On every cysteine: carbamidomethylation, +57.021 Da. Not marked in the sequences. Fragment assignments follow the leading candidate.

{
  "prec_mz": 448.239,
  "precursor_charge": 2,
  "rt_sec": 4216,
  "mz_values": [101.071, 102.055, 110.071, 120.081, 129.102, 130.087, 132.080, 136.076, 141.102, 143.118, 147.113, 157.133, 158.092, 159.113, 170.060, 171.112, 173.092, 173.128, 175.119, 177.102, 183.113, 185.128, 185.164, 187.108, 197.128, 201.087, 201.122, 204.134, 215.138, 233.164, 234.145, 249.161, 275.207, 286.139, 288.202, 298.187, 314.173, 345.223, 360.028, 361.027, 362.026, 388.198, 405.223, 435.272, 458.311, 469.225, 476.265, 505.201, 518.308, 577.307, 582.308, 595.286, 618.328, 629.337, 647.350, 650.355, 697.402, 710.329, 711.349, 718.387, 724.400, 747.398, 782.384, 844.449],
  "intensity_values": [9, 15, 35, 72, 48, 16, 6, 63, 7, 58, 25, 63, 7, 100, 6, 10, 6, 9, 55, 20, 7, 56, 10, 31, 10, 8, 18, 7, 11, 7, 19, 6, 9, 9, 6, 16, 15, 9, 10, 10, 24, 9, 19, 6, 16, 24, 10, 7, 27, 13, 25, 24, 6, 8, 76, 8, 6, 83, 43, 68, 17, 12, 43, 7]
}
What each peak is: 175.119 [y1 +R], 469.225 [y3 +FM(+15.99)], 582.308 [y4 +I], 711.349 [y5 +E], 782.384 [y6 +A], 185.128 [b2 +IA], 314.173 [b3 +E], 158.092 [y1-NH3], 405.223 [y3-CH4SO], 518.308 [y4-CH4SO], 647.350 [y5-CH4SO], 718.387 [y6-CH4SO], 157.133 [a2], 102.055 [immonium E], 120.081 [immonium F]
Peptide call: IAEIFM(+15.99)R
Probability correct: 99%
PTMs: oxidation on M6
Calculated monoisotopic mass: 894.4633 Da
Share of listed intensity explained: 41%
Backbone bonds with an ion: 5 of 6
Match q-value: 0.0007
Source protein: Peroxisomal 2,4-dienoyl-CoA reductase [(3E)-enoyl-CoA-producing] (Decr2, Q9WV68)
Location: 44-50
Order taken from the database: F5-M6

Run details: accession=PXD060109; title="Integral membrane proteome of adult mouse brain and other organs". Source species: Mus musculus. The sample: genotype: wild type; material: bladder; extract: integral membrane fraction (carbonate-extracted); time: adult. Digestion: trypsin.